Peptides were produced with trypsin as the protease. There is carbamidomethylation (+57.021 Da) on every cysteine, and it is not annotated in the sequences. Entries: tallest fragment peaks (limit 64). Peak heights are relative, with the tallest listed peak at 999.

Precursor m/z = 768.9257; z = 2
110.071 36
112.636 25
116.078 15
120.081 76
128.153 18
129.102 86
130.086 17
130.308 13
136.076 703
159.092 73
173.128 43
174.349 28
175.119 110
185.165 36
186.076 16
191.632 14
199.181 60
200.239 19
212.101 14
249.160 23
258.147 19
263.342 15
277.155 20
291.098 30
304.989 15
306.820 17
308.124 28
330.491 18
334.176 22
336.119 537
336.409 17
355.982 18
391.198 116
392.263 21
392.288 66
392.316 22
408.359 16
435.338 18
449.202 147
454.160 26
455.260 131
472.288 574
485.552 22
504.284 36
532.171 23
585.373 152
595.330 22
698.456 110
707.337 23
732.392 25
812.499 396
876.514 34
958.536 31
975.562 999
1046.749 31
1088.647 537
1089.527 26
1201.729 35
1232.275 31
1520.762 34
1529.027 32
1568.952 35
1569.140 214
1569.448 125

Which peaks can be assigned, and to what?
{"175.119": "y1", "472.288": "y4", "585.373": "y5", "698.456": "y6", "812.499": "y7", "975.562": "y8", "1088.647": "y9", "1201.729": "y10", "336.119": "b3", "449.202": "b4", "455.260": "y4-17", "958.536": "y8-17", "707.337": "b6-18", "308.124": "a3", "249.160": "int(YL-28)", "277.155": "int(YL)", "334.176": "int(GYL)", "391.198": "int(IYN)", "504.284": "int(LIYN)", "136.076": "imm Y"}

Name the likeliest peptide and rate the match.
DGYLIYNLIPSIR 0.99

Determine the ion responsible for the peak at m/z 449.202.
For m/z 449.202, the assignment is b4: the first 4 residues (DGYL), charge 1+.

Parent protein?
Cell polarity protein (A0A5K4ELY6), residues 1667 to 1679; the same sequence is also encoded elsewhere (other genes: 1).

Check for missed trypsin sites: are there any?
None were missed.

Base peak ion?
m/z 975.562 is identified as y8, representing the last 8 residues (YNLIPSIR), charge 1+.